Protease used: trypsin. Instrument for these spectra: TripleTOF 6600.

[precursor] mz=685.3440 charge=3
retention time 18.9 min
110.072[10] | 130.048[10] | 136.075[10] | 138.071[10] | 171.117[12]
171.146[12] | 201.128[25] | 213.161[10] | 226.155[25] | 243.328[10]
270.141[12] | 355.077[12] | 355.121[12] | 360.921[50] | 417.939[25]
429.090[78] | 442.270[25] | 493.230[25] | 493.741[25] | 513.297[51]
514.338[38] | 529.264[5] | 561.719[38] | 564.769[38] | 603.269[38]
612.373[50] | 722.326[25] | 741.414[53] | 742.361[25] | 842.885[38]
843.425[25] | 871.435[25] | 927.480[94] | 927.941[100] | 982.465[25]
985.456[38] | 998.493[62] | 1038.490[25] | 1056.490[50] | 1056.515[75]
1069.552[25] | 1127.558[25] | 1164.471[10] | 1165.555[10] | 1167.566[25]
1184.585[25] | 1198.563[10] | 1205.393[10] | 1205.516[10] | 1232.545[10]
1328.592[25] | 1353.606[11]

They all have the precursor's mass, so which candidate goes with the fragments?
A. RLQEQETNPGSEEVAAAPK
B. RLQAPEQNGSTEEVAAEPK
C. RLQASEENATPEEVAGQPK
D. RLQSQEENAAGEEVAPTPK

Result: D, RLQSQEENAAGEEVAPTPK. Tally of matched b and y ions: 0 for A, 0 for B, 0 for C and 12 for D.

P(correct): 99%
Annotation: {"y4": 442.270, "y5": 513.297, "y6": 612.373, "y7": 741.414, "y9": 927.480, "y11": 1069.552, "b7": 871.435, "b8": 985.456, "b8++": 493.230, "b9": 1056.515, "b10": 1127.558, "b11": 1184.585, "y2-H2O": 226.155, "b9-H2O": 1038.490}